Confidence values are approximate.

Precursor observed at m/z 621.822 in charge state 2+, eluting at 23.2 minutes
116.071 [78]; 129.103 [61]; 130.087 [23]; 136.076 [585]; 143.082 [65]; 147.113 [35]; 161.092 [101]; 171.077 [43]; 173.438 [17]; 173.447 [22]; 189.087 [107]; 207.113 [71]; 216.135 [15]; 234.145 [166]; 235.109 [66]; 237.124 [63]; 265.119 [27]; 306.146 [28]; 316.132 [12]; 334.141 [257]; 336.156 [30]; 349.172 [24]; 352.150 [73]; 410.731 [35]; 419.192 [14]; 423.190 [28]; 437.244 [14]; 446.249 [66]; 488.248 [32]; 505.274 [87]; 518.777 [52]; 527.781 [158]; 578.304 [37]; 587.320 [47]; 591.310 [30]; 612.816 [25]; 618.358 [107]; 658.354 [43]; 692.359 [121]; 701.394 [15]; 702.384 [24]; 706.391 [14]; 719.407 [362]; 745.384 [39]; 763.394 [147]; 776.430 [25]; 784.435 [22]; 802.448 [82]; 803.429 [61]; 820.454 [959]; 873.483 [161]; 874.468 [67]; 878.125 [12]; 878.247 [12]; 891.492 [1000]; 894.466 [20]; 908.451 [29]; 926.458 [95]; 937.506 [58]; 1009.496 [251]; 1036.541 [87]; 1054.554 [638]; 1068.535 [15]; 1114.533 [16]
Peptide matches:
1) STYATTIRDSK, probability 99%
Modifications: none | Elemental formula: C52H87N15O20 | Monoisotopic mass: 1241.6252 Da | Share of listed intensity explained: 86% | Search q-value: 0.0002 | Protein: Integrator complex subunit 11 (INTS11, Q5TA45) | Observed mass: 1241.629 Da | Stretches of unproven order: none
Annotated peaks: 129.103 = y1-H2O | 130.087 = y1-NH3 | 136.076 = Imm-Y | 147.113 = y1 | 161.092 = a2 | 171.077 = b2-H2O | 189.087 = b2 | 207.113 = internal YA-CO | 216.135 = y2-H2O | 234.145 = y2 | 235.109 = internal YA | 237.124 = internal TY-CO | 265.119 = internal TY | 334.141 = b3-H2O | 336.156 = internal TYA | 349.172 = y3 | 352.150 = b3 | 410.731 = y7(2+) | 423.190 = b4 | 437.244 = y8-H2O(2+) | 446.249 = y8(2+) | 488.248 = y4-NH3 | 505.274 = y4 | 518.777 = y9-H2O(2+) | 527.781 = y9(2+) | 578.304 = y10(2+) | 612.816 = precursor-H2O(2+) | 618.358 = y5 | 701.394 = y6-H2O | 702.384 = y6-NH3 | 719.407 = y6 | 802.448 = y7-H2O | 803.429 = y7-NH3 | 820.454 = y7 | 873.483 = y8-H2O | 874.468 = y8-NH3 | 891.492 = y8 | 894.466 = b8 | 1009.496 = b9 | 1036.541 = y9-H2O | 1054.554 = y9

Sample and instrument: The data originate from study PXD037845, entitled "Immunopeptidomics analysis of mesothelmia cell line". The sample was taken from Homo sapiens. Digestion protocol: none (no protease). The mass spectrometer was Orbitrap Fusion.